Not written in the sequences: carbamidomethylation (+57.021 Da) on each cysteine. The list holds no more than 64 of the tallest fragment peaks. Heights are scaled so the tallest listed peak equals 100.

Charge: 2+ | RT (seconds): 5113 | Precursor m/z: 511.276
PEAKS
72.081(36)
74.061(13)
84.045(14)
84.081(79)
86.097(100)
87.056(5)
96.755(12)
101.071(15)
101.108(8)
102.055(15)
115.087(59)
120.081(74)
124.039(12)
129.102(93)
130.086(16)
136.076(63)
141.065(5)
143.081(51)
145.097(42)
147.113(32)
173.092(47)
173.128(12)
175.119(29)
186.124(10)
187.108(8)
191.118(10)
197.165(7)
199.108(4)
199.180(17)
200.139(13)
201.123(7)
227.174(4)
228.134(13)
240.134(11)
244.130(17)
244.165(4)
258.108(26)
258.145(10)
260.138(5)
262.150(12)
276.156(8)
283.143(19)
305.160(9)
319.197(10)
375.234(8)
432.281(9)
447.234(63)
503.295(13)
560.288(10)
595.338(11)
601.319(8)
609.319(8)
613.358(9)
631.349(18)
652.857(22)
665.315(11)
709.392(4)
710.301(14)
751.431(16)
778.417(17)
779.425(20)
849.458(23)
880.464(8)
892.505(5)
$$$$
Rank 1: TAAFQQLSR - secure
Molecular formula: C44H72N14O14
Backbone bonds with an ion: 7 of 8
Source protein: Uncharacterized protein (TRIADDRAFT_62633, B3SEE2)
Residues: 114-122
Order not fixed by the main ion series: T1-A2
What each peak is: a1 (74.061); Q-NH3 immonium (84.045); L/I immonium (86.097); Q immonium (101.071); F immonium (120.081); a2 (145.097); b2 (173.092); y1 (175.119); b3 (244.130); y2 (262.150); y3 (375.234); y4 (503.295); y5 (631.349); y6 (778.417); y7 (849.458)

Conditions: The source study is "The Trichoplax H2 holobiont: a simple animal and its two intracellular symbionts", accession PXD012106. The sample comes from Trichoplax sp. H2. The sample: material: whole animals. Digestion of the proteins employed trypsin. Note that the data were acquired on Q Exactive with HCD fragmentation.